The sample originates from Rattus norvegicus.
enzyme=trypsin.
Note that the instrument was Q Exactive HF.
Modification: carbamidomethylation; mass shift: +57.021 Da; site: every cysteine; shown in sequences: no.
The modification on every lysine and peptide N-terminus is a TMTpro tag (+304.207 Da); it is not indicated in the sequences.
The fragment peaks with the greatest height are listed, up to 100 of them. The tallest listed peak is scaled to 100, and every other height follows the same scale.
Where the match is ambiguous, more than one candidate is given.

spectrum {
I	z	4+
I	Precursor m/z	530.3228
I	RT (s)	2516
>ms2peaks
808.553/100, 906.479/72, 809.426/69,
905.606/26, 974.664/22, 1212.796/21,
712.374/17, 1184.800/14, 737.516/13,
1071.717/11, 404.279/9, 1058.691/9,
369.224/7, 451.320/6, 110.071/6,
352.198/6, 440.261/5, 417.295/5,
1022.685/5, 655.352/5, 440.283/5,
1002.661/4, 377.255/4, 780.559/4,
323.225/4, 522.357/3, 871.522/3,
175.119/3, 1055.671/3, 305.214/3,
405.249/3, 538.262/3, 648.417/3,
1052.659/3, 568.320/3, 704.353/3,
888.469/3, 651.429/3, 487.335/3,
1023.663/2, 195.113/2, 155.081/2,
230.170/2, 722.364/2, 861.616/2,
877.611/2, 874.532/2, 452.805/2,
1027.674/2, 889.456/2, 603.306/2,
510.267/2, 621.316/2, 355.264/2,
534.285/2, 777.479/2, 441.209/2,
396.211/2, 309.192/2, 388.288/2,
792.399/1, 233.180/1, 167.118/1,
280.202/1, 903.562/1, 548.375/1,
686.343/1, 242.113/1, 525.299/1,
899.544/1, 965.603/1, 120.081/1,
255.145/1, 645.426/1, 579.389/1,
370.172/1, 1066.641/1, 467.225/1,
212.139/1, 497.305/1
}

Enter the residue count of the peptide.
15 amino acid residues.

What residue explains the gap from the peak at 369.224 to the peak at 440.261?
The distance between the peaks is 71.037, which fits the residue mass of alanine (A), 71.037.

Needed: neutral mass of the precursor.
2117.262 Da = 4 × (m/z − 1.00728).

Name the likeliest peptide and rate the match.
* KAPPPIPPGSQAPPR (99%)

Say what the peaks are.
175.119 y1 | 369.224 y3 | 440.261 y4 | 568.320 y5 | 655.352 y6 | 712.374 y7 | 809.426 y8 | 906.479 y9 | 737.516 b1 | 808.553 b2 | 905.606 b3 | 1002.661 b4 | 1212.796 b6 | 255.145 y2-17 | 352.198 y3-17 | 792.399 y8-17 | 396.211 y8-18(2+) | 888.469 y9-18 | 889.456 y9-17 | 780.559 a2 | 877.611 a3 | 974.664 a4 | 1184.800 a6 | 155.081 int PG | 167.118 int PP-28 | 195.113 int PP | 242.113 int PGS | 370.172 int PGSQ | 405.249 int PPPI | 441.209 int PGSQA | 467.225 int PPGSQ | 538.262 int PPGSQA | 305.214 whole tag

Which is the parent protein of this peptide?
Disks large-associated protein 3 (Dlgap3, P97838), residues 537 to 551.

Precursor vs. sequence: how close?
The m/z calculates to 530.3224, so the error is +0.7 ppm.

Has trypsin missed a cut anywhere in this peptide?
1 in total, after K1.

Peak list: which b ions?
b1, b2, b3, b4 and b6.